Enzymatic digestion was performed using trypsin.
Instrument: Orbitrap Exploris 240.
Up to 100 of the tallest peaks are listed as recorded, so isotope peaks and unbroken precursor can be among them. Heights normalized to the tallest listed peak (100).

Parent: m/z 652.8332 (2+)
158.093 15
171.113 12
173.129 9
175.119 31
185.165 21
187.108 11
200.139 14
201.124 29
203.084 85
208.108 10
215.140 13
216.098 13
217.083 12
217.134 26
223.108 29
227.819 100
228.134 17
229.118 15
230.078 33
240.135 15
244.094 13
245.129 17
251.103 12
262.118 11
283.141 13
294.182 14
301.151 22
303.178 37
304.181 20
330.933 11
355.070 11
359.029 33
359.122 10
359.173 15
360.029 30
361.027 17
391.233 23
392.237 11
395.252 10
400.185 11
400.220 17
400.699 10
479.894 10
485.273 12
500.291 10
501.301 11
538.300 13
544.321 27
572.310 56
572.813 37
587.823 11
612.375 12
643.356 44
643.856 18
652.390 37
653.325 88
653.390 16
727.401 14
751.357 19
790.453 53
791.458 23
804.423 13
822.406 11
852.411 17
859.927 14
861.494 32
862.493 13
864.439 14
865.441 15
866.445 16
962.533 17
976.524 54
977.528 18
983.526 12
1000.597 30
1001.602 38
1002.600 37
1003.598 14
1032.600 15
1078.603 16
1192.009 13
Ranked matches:
1) GGDVDAFVAQAVR (almost certain, 99%)
Share of listed intensity explained: 17% | Cleavages seen: 6 of 12 | Precursor neutral mass: 1303.652 Da
Fragment ions: y1-NH3 158.09, y1 175.12, b3 230.08, y10(2+) 538.30, y5 544.32, y7 790.45, y7+i 791.46, y8 861.49, y8+i 862.49, y9 976.52, y9+i 977.53